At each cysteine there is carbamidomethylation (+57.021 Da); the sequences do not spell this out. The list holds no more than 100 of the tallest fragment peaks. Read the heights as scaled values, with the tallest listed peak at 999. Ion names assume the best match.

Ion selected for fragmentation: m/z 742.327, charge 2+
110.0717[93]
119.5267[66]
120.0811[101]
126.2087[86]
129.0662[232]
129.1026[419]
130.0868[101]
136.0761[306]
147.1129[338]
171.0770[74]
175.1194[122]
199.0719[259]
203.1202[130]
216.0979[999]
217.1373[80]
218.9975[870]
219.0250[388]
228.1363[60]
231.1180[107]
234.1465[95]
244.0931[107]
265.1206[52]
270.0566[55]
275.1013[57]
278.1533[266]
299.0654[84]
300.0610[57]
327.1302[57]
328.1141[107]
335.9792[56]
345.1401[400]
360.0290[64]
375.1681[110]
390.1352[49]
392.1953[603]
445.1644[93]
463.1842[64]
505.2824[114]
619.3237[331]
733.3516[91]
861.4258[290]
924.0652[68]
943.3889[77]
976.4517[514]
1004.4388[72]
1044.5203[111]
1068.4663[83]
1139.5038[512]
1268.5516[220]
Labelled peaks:
y1 +K 147.1129
y2 +M 278.1533
y3 +N 392.1953
y4 +I 505.2824
y5 +N 619.3237
y7 +NQ 861.4258
y8 +D 976.4517
y10 +EY 1268.5516
b2 +TN 216.0979
b3 +E 345.1401
y1-H2O 129.1026
y1-NH3 130.0868
y3-NH3 375.1681
b2-NH3 199.0719
b3-H2O 327.1302
b3-NH3 328.1141
internal-NI 228.1363
internal-NE 244.0931
Y immonium 136.0761
Proposed peptide: TNEYDNQNINMK
Estimated confidence: 99%
Modifications: none; Calculated monoisotopic mass: 1482.6409 Da; Matched intensity: 58%; Backbone bonds with an ion: 9 of 11; Residues the ladder does not order: T1-N2, N6-Q7

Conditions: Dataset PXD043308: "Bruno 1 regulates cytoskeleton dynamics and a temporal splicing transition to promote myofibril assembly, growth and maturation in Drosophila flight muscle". Sample species: Drosophila melanogaster. Proteins were proteolysed with trypsin. The measurements used Q Exactive HF as the mass spectrometer and HCD for fragmentation.